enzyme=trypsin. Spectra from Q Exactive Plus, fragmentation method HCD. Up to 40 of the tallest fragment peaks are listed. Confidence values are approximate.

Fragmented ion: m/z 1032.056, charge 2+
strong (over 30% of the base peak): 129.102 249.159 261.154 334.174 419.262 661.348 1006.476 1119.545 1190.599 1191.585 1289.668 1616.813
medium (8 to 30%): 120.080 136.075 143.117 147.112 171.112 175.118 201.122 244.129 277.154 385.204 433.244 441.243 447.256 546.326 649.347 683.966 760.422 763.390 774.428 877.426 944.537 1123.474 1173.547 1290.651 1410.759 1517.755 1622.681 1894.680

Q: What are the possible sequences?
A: LYGIVDLVAIENNSTSIKN (0.99)

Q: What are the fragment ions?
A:
136.075  imm(Y)
143.117  int. GI-CO
171.112  int. GI
201.122  int. SI
244.129  y2-NH3
249.159  a2
261.154  y2
277.154  b2
334.174  b3
385.204  int. GIVD
419.262  a4
433.244  int. YGIV
447.256  b4
546.326  b5
649.347  y6
661.348  b6
763.390  y7
774.428  b7
877.426  y8
944.537  b9
1006.476  y9
1119.545  y10
1173.547  y11-NH3
1190.599  y11
1289.668  y12
1517.755  y14
1616.813  y15

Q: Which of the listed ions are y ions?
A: y2, y6, y7, y8, y9, y10, y11, y12, y14 and y15.

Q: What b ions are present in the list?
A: b2, b3, b4, b5, b6, b7 and b9.